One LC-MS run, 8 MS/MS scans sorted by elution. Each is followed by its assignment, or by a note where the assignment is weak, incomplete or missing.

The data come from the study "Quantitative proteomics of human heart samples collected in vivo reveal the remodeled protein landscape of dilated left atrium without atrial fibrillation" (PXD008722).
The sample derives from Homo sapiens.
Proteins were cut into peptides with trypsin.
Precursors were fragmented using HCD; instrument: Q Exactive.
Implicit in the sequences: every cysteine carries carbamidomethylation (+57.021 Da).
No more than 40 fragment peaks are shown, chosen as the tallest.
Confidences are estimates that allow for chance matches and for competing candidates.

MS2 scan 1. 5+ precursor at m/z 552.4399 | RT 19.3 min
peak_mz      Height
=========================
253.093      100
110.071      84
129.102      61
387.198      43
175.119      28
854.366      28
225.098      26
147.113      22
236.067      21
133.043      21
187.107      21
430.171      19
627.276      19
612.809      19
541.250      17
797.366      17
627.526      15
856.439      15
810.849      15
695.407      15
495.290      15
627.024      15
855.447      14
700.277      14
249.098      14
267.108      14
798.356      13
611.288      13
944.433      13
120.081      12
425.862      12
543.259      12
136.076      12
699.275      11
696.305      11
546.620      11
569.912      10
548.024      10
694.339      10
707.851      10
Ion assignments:
y_1 +R: 175.119
y_3 +PD: 387.198
y_5 +SH: 611.288
y_6 +W: 797.366
y_7 +F: 944.433
y_8++ +H: 541.250
y_10+++ +GH: 425.862
y_13++ +TEN[Deamidated]: 810.849
y_14++ +S: 854.366
y_14+++: 569.912
b_2 +DH: 253.093
a_2: 225.098
int. VS: 187.107
imm. H: 110.071
imm. F: 120.081
Putative peptide: DHPDENKDVSTEN[Deamidated]GHHFWSHPDR with an M+1 precursor [very likely]
Modifications: deamidation on N13
Chemical formula: C117H161N37O42

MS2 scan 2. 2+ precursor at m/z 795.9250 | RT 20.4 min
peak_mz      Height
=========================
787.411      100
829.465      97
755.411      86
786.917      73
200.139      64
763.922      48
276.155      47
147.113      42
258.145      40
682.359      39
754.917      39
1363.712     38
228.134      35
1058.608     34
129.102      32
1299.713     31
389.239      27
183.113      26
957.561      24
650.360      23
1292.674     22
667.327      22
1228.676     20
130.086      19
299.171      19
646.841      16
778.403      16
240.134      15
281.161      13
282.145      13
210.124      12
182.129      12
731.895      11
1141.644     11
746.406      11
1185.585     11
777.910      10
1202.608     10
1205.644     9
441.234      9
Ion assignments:
y_1 +K: 147.113
y_2 +E: 276.155
y_3 +I: 389.239
y_7: 829.465
y_8 +K: 957.561
y_9 +T: 1058.608
y_10 +M[Oxidation]: 1205.644
y_11 +S: 1292.674
y_11++: 646.841
y_12 +A: 1363.712
y_12++: 682.359
y_13++ +V: 731.895
b_2 +QV: 228.134
b_3 +A: 299.171
b_11: 1202.608
y_1-H2O: 129.102
y_1-NH3: 130.086
y_2-H2O: 258.145
y_10-CH4SO: 1141.644
y_11-CH4SO: 1228.676
y_12-CH4SO: 1299.713
y_12-CH4SO++: 650.360
b_2-H2O: 210.124
b_3-H2O: 281.161
b_3-NH3: 282.145
b_11-NH3: 1185.585
a_2: 200.139
prec-CH4SO++: 763.922
prec-H2O++: 786.917
prec-NH3++: 787.411
int. PTT[Formyl]I: 441.234
Putative peptide: QVASM[Oxidation]TKPTT[Formyl]IIEK [toss-up]; QVASM[Oxidation]TKPT[Formyl]TIIEK [toss-up]

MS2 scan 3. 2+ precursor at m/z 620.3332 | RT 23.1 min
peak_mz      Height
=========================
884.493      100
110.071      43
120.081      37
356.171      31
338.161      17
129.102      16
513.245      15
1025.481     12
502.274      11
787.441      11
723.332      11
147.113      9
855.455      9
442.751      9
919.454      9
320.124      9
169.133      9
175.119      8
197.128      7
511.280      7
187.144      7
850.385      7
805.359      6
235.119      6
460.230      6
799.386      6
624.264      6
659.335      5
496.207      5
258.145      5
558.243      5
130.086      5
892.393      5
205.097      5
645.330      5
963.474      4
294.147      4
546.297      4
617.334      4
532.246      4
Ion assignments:
y_1 +R: 175.119
y_6: 546.297
y_7 +A: 617.334
y_9 +GL: 787.441
y_10 +P: 884.493
y_10++: 442.751
y_11++ +H: 511.280
b_3 +AFH: 356.171
y_11-H2O++: 502.274
b_3-H2O: 338.161
int. HP: 235.119
imm. H: 110.071
imm. F: 120.081
Putative peptide: AFHPGLAAAASAR [near certain]
Modifications: none
Chemical formula: C55H86N18O15
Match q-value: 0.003

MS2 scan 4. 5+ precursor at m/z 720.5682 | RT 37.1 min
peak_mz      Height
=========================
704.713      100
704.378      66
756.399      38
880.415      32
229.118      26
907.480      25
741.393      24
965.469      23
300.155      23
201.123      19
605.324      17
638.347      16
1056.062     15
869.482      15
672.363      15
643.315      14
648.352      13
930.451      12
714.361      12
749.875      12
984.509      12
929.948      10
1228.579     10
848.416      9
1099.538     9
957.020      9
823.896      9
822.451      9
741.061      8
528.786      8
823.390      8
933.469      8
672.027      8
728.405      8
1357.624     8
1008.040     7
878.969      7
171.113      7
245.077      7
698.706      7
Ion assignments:
y_12++: 648.352
y_17++: 878.969
y_18++ +G: 907.480
y_18+++: 605.324
y_19++ +V: 957.020
y_19+++: 638.347
y_20+++ +T: 672.027
y_21++ +P: 1056.062
y_21+++: 704.378
b_7: 643.315
b_8 +I: 756.399
b_9 +L: 869.482
b_10 +D: 984.509
b_11 +D: 1099.538
b_12 +E: 1228.579
b_13 +E: 1357.624
a_8: 728.405
int. LG: 171.113
int. TV: 201.123
int. LD: 229.118
int. DE: 245.077
y_20+++ 13C: 672.363
y_21+++ 13C: 704.713
Putative peptide: GAGRETAILDDEEQPTVGGGPHLGVYPGHRPGLSR with an M+3 precursor [very likely]
Modifications: none
Chemical formula: C154H243N49O51
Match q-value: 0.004

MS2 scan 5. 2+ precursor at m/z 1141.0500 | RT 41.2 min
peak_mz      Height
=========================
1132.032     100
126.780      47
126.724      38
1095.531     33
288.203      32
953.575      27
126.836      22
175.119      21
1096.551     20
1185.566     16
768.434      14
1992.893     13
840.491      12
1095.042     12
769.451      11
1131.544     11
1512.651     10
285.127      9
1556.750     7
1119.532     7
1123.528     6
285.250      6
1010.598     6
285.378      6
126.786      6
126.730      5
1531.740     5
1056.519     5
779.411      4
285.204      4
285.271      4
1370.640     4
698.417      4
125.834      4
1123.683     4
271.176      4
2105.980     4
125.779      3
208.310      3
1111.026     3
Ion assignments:
y_1 +R: 175.119
y_2 +I: 288.203
y_9: 1095.531
y_12 +CQE: 1512.651
b_7: 768.434
b_9 +CQ: 1056.519
b_10 +E: 1185.566
b_12 +GQ: 1370.640
b_14 +SV: 1556.750
b_17 +CFE: 1992.893
b_18 +I: 2105.980
y_2-NH3: 271.176
prec-H2O++: 1131.544
prec-NH3++: 1132.032
Putative peptide: RLLANAECQEGQSVCFEIR with an M+1 precursor [very likely]
Modifications: only the fixed ones
Chemical formula: C94H154N30O32S2
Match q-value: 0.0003

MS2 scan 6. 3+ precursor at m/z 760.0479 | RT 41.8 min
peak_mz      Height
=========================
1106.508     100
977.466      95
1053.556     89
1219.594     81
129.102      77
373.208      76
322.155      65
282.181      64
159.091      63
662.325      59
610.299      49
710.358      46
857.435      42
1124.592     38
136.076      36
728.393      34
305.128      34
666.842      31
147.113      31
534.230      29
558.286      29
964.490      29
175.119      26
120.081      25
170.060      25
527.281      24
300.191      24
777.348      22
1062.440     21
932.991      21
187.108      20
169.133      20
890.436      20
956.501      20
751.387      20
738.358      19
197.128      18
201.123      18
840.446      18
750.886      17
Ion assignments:
y_1 +K: 147.113
y_3 +PE: 373.208
y_3++: 187.108
y_5 +GQ: 558.286
y_7 +GI: 728.393
y_8 +E: 857.435
y_9 +V: 956.501
y_10 +P: 1053.556
y_10++: 527.281
y_11 +A: 1124.592
y_16++: 840.446
y_18++ +TM[Oxidation]: 964.490
y_1-H2O: 129.102
b_4-CH4SO: 534.230
a_2: 322.155
imm. Y: 136.076
imm. W: 159.091
Putative peptide: WYTM[Oxidation]LANEKAPVEGIGQPEK with an M+1 precursor [near certain]
Modifications: oxidation on M4
Chemical formula: C102H157N25O32S
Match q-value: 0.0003

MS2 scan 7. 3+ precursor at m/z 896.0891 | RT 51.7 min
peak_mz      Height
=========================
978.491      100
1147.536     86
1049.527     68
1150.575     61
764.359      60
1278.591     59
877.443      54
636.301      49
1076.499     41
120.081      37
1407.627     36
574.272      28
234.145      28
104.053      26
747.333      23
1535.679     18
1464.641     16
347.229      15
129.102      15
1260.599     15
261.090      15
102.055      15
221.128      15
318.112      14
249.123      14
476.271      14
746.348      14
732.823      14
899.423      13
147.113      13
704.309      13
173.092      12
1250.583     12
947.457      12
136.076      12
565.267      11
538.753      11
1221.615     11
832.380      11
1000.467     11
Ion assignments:
y_1 +K: 147.113
y_2 +S: 234.145
y_3 +L: 347.229
y_4 +E: 476.271
y_5 +C: 636.301
y_6 +Q: 764.359
y_7 +L: 877.443
y_8 +T: 978.491
y_9 +A: 1049.527
y_10 +T: 1150.575
y_11 +A: 1221.615
b_2 +FT: 249.123
b_8: 947.457
b_9 +E: 1076.499
b_9++: 538.753
b_10 +A: 1147.536
b_10++: 574.272
b_12 +ME: 1407.627
b_12++: 704.309
b_13 +G: 1464.641
b_13++: 732.823
b_14 +A: 1535.679
y_1-H2O: 129.102
y_6-H2O: 746.348
y_6-NH3: 747.333
b_10-H2O++: 565.267
a_2: 221.128
int. AT: 173.092
int. ME: 261.090
int. MEG: 318.112
imm. E: 102.055
imm. M: 104.053
imm. F: 120.081
Putative peptide: FTEGLRNEEAMEGATATLQCELSK with an M+1 precursor [near certain]
Modifications: only the fixed ones
Chemical formula: C111H181N31O42S2
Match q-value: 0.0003

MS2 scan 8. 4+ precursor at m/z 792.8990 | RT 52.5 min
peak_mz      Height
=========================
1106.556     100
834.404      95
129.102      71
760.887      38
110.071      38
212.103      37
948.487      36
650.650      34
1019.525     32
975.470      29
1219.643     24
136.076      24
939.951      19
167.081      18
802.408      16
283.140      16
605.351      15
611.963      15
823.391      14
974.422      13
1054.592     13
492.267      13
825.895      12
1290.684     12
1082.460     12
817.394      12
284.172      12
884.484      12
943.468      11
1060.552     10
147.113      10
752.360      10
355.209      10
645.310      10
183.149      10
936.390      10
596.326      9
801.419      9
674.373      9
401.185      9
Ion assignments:
y_1 +K: 147.113
y_2 +H: 284.172
y_3 +A: 355.209
y_4 +H: 492.267
y_5 +L: 605.351
y_8 +LS[Formyl]D: 948.487
y_9 +A: 1019.525
y_10 +S: 1106.556
y_11 +L: 1219.643
y_12 +A: 1290.684
b_9: 884.484
b_11 +VA: 1054.592
b_12++ +H: 596.326
b_15++ +VDD: 760.887
b_16++ +M[Oxidation]: 834.404
b_18++ +PN: 939.951
b_19++ +A: 975.470
b_19+++: 650.650
y_1-H2O: 129.102
y_7-H2O: 817.394
b_16-NH3++: 825.895
int. PN: 212.103
int. PNA: 283.140
imm. H: 110.071
Putative peptide: KVADALTNAVAHVDDM[Oxidation]PNALSALS[Formyl]DLHAHK [very likely]
Modifications: oxidation on M16 and formylation on S24
Chemical formula: C135H218N40O46S
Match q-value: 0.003